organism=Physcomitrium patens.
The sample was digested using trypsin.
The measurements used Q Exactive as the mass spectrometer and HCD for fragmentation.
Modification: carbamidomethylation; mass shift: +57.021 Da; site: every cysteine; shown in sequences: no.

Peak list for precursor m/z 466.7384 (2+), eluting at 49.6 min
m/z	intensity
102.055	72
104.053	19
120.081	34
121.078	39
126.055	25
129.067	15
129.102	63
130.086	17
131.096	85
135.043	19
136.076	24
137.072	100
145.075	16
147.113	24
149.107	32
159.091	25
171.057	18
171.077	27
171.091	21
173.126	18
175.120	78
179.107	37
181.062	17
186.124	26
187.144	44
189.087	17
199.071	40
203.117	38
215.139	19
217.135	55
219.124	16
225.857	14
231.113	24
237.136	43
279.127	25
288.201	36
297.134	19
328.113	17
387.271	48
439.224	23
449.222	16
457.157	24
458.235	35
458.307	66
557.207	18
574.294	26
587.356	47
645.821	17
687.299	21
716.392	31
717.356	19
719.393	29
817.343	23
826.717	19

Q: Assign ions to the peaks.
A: 175.12 (y1 +R), 288.20 (y2 +I), 387.27 (y3 +V), 458.31 (y4 +A), 587.36 (y5 +E), 716.39 (y6 +E), 199.07 (b2-H2O), 328.11 (b3-H2O), 457.16 (b4-H2O), 102.06 (a1), 189.09 (a2)

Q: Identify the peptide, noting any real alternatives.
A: ESEEAVIR
Confidence: 99%

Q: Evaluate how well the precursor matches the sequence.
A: Using the theoretical m/z of 466.7378, one obtains an error of +1.3 ppm.